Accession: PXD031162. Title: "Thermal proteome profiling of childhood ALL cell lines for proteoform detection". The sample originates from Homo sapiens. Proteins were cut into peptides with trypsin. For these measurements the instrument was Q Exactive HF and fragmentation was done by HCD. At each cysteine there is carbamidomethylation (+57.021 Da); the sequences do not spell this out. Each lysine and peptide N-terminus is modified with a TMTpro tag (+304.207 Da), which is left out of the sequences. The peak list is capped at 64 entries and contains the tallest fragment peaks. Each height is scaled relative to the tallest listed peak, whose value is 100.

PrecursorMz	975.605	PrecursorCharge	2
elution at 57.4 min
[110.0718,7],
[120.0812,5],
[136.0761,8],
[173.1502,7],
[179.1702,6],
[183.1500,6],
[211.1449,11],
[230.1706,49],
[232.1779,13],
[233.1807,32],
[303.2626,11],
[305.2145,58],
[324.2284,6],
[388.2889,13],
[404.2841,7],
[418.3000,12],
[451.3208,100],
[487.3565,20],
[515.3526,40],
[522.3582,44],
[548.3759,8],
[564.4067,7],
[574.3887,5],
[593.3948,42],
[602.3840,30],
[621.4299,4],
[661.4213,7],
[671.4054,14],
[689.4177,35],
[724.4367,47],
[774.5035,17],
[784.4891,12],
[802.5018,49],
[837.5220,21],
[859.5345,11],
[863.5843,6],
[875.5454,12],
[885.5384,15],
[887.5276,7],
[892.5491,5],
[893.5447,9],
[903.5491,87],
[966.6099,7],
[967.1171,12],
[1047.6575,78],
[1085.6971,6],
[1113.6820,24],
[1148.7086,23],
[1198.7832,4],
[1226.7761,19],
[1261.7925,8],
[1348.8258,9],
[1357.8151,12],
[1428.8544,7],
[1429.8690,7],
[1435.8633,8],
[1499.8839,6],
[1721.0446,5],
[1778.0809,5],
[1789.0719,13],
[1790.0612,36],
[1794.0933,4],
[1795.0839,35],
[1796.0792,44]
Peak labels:
mz,ion
451.3208,y1
522.3582,y2
593.3948,y3
724.4367,y4
837.5220,y5
1047.6575,y7
1148.7086,y8
1261.7925,y9
1348.8258,y10
1435.8633,y11
515.3526,b2
602.3840,b3
689.4177,b4
802.5018,b5
903.5491,b6
1113.6820,b8
1226.7761,b9
1357.8151,b10
1428.8544,b11
1499.8839,b12
671.4054,b4-H2O
784.4891,b5-H2O
885.5384,b6-H2O
487.3565,a2
574.3887,a3
661.4213,a4
774.5035,a5
1085.6971,a8
1198.7832,a9
183.1500,int(PL-CO)
211.1449,int(PL)
324.2284,int(PLI)
305.2145,intact tag
1429.8690,b11 13C
Proposed peptide: PLSSLTPLIMAAK (99%)
PTMs: only the fixed ones | Calculated monoisotopic mass: 1949.1881 Da | Matched intensity: 69% | Bond coverage: 10 of 12 | Species: Homo sapiens | Order not shown by the fragments: P1-L2, P7-L8